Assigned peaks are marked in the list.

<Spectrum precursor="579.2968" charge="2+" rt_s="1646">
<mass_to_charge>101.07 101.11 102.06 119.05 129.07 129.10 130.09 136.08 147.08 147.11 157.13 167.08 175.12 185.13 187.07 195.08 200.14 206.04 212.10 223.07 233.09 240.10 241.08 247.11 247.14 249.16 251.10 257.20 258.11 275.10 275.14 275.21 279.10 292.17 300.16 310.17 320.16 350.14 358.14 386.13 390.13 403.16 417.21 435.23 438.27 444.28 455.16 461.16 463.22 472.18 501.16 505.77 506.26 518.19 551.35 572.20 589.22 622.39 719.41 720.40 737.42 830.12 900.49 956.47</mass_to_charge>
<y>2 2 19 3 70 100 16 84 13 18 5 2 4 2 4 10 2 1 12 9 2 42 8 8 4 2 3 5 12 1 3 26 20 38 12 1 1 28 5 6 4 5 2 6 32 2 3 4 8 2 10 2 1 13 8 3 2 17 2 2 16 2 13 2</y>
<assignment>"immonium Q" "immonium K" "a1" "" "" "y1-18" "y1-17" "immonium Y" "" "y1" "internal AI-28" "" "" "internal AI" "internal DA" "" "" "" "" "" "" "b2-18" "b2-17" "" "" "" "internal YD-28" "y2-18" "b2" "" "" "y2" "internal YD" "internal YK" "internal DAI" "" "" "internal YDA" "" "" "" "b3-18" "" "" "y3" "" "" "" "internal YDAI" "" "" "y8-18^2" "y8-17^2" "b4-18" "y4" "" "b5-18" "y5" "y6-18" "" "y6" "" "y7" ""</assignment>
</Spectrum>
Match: EQYDAIYKK 0.99
Modifications: none; Formula: C53H80N12O17; Monoisotopic mass: 1156.5764 Da; Share of listed intensity explained: 74%; Residues whose order the peaks leave open: E1-Q2

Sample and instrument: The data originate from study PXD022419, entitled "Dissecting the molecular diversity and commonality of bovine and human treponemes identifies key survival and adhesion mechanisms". Proteins were cut into peptides with trypsin. Recorded on Q Exactive.